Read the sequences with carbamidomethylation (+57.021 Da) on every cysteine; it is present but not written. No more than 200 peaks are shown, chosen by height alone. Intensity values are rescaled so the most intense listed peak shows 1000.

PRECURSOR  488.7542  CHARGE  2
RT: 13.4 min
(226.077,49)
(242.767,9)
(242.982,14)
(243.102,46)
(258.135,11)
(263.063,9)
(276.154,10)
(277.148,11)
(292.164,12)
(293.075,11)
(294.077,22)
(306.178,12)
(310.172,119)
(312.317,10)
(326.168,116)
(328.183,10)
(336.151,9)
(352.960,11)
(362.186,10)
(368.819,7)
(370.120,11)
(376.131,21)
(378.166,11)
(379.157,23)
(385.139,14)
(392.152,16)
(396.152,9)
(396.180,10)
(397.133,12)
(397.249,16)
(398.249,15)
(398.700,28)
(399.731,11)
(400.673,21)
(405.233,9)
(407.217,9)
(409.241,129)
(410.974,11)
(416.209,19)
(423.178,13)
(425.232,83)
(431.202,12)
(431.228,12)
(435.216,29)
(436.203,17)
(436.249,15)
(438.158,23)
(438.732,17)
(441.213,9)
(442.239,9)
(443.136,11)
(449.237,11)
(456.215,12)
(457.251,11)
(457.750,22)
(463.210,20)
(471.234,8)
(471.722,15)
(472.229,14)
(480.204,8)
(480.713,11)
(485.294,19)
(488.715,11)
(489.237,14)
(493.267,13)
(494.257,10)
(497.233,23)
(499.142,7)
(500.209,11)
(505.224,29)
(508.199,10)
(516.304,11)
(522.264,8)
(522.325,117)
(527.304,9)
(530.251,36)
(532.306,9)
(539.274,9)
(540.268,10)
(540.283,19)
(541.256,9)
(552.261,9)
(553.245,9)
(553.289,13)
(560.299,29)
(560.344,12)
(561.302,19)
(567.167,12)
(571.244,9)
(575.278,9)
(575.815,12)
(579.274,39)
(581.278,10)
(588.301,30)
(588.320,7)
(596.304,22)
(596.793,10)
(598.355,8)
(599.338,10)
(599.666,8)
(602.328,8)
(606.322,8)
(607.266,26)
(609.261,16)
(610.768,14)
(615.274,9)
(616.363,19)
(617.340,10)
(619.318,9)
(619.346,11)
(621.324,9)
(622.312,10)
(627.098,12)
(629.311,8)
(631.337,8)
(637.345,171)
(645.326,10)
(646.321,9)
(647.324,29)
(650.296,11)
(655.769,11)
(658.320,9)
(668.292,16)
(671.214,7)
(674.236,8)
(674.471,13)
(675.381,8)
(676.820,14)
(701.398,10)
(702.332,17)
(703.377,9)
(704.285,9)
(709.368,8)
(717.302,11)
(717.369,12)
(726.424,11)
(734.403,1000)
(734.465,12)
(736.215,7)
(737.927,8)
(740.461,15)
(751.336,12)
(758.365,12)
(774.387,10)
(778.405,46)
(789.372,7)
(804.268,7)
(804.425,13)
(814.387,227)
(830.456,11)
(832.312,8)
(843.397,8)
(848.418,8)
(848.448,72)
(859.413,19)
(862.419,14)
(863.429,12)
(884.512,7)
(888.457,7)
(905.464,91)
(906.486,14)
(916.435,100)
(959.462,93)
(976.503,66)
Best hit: AGNPDLVYK (50%) or AGNPDIVYK (50%)
Fragment annotation (best match): 226.077 [b3-NH3], 243.102 [b3], 292.164 [y2-H2O], 310.172 [y2], 326.168 [int(PDL)], 328.183 [int(DLV)], 409.241 [y3], 416.209 [y7-NH3(2+)], 438.158 [b5-NH3], 522.325 [y4], 588.301 [int(PDLVY)], 619.346 [y5-H2O], 637.345 [y5], 650.296 [b7-NH3], 717.369 [y6-NH3], 734.403 [y6], 848.448 [y7], 905.464 [y8], 976.503 [prec]

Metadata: Protein cleavage by trypsin.